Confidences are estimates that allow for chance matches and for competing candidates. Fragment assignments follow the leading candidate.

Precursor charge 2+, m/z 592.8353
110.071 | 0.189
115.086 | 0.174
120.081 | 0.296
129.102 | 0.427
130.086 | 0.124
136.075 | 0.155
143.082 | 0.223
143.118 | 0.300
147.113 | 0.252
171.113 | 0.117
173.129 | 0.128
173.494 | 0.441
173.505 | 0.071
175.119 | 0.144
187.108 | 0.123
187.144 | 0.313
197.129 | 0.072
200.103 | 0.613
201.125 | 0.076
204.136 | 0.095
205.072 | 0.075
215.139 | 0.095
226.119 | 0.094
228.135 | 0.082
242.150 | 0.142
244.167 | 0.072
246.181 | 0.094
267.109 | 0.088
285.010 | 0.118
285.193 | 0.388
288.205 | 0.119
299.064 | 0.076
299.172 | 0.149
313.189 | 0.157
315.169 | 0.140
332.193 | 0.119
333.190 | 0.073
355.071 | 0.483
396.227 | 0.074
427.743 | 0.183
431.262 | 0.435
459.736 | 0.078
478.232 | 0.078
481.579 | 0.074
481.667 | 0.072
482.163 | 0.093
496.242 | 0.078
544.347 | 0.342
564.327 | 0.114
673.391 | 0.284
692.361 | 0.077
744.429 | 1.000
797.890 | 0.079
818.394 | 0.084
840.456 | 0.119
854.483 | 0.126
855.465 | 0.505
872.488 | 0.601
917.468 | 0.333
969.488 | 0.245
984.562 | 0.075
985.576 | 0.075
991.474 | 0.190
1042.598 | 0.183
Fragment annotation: [(115.09, "a2+"), (129.10, "y1-H2O+"), (130.09, "y1-NH3+"), (143.08, "b2+"), (143.12, "internal GL-CO"), (147.11, "y1+"), (171.11, "internal GL"), (200.10, "b3+"), (228.14, "internal QV"), (242.15, "internal LQ"), (246.18, "y2+"), (285.19, "a4+"), (299.17, "internal GLQ"), (313.19, "b4+"), (427.74, "y8-H2O++"), (431.26, "y4+"), (544.35, "y5+"), (673.39, "y6+"), (744.43, "y7+"), (854.48, "y8-H2O+"), (855.47, "y8-NH3+"), (872.49, "y8+"), (985.58, "y9+"), (1042.60, "y10+")]
Candidates:
1. AAGLQAEIGQVK | firm
PTMs: none; Calculated mass: 1183.6561 Da; Intensity explained: 56%; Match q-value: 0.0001; Protein: ELKS/Rab6-interacting/CAST family member 1 (ERC1, Q8IUD2); Organism: Homo sapiens

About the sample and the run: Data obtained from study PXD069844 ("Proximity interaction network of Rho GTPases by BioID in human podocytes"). Species: Homo sapiens. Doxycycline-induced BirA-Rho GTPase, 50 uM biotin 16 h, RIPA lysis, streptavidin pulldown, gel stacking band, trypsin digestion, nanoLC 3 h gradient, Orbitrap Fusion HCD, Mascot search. The sample: material: immortalized podocytes, streptavidin pulldown; treatment: BioID bait Rac1; genotype: nucleotide-free mutant. Peptides were generated by digestion with trypsin. Recorded on Orbitrap Fusion.